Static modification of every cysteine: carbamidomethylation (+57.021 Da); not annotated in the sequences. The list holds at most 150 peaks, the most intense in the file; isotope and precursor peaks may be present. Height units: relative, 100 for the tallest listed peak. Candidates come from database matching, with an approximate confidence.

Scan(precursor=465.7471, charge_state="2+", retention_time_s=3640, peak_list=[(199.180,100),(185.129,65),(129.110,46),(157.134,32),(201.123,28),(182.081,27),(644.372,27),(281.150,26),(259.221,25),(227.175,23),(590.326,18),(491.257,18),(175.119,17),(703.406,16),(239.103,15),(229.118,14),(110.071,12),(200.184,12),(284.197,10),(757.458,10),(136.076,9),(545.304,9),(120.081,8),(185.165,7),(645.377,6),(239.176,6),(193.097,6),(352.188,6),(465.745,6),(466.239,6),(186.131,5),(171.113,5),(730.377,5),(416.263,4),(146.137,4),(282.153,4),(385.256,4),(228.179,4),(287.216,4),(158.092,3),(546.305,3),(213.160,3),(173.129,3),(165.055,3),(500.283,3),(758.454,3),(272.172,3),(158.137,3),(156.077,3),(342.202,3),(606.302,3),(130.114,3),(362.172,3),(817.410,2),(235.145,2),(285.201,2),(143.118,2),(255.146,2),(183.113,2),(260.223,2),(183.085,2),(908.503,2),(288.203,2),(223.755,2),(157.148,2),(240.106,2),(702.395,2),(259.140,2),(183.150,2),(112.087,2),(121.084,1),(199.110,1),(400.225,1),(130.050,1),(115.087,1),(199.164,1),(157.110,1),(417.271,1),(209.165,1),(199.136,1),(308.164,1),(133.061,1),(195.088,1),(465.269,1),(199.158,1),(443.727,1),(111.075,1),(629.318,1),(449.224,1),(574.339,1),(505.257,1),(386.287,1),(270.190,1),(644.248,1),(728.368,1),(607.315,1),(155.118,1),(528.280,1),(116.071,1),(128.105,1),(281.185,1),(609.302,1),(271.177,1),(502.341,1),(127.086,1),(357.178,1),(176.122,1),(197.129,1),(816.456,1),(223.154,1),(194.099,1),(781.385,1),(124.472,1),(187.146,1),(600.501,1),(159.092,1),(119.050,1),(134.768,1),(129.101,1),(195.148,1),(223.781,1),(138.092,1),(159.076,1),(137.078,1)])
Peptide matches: {"LSTEDLPR": 0.90}
Modifications: none; Monoisotopic mass: 929.4818 Da; Precursor error: -2.3 ppm; Explained intensity: 10%; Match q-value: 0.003; From protein: A-type potassium channel modulatory protein DPP6 (DPP6, P42658); Species: Homo sapiens; Precursor neutral mass: 929.480 Da; Residues the ladder does not order: T3-E4
Peaks accounted for:
201.123,b_2
175.119,y_1
730.377,y_6
385.256,y_3
158.092,y_1-17
173.129,a_2
500.283,y_4
272.172,y_2
817.410,y_7
255.146,y_2-17
183.113,b_2-18
112.087,immonium R-17
157.110,y_1-18
357.178,y_6-17(2+)
176.122,y_1 M+1

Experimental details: Sample source (organism): Homo sapiens. Experimental condition: material: brain tissue, entorhinal cortex; clinical group: Alzheimer's disease (Braak stage III-IV); extract: NAS-d3 chemical acetylation, unenriched peptides (global proteome and acetylome). The proteins underwent trypsin digestion. Acquired on Q Exactive HF with HCD.